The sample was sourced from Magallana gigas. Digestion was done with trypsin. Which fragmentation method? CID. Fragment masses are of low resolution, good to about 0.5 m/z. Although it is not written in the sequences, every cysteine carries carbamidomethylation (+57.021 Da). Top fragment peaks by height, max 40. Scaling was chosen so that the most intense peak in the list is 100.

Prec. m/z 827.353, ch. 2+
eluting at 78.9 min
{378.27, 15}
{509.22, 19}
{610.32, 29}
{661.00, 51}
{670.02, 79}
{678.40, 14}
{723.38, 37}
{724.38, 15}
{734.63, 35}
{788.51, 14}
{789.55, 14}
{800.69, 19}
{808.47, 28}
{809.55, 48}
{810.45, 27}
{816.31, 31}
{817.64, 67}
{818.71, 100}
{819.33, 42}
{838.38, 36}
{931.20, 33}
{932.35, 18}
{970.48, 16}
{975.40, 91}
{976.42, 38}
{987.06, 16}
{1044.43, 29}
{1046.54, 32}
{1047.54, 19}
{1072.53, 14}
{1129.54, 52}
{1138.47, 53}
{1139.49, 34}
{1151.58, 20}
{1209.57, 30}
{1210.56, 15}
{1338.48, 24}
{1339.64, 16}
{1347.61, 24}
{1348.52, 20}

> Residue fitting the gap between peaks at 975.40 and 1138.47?
Delta = 163.07; match: tyrosine (Y) (residue mass 163.06).

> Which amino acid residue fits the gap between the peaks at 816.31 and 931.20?
They sit 114.89 apart, and that matches aspartate (D) (residue mass 115.03).

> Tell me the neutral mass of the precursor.
It is 1652.691 Da, since (m/z − 1.00728) × 2 gives that value.

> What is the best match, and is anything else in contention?
WEEAYHDLTMACK, probability 99%

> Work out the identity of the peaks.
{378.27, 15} [y3]
{509.22, 19} [y4]
{610.32, 29} [y5]
{661.00, 51} [n/a]
{670.02, 79} [y11^2+]
{678.40, 14} [n/a]
{723.38, 37} [y6]
{724.38, 15} [y6 13C]
{734.63, 35} [y12^2+]
{788.51, 14} [n/a]
{789.55, 14} [n/a]
{800.69, 19} [n/a]
{808.47, 28} [n/a]
{809.55, 48} [n/a]
{810.45, 27} [n/a]
{816.31, 31} [b6]
{817.64, 67} [n/a]
{818.71, 100} [precursor-H2O^2+]
{819.33, 42} [precursor-NH3^2+]
{838.38, 36} [y7]
{931.20, 33} [b7]
{932.35, 18} [b7 13C]
{970.48, 16} [n/a]
{975.40, 91} [y8]
{976.42, 38} [y8 13C]
{987.06, 16} [n/a]
{1044.43, 29} [b8]
{1046.54, 32} [n/a]
{1047.54, 19} [n/a]
{1072.53, 14} [n/a]
{1129.54, 52} [n/a]
{1138.47, 53} [y9]
{1139.49, 34} [y9 13C]
{1151.58, 20} [n/a]
{1209.57, 30} [y10]
{1210.56, 15} [y10 13C]
{1338.48, 24} [y11]
{1339.64, 16} [y11 13C]
{1347.61, 24} [b11]
{1348.52, 20} [b11 13C]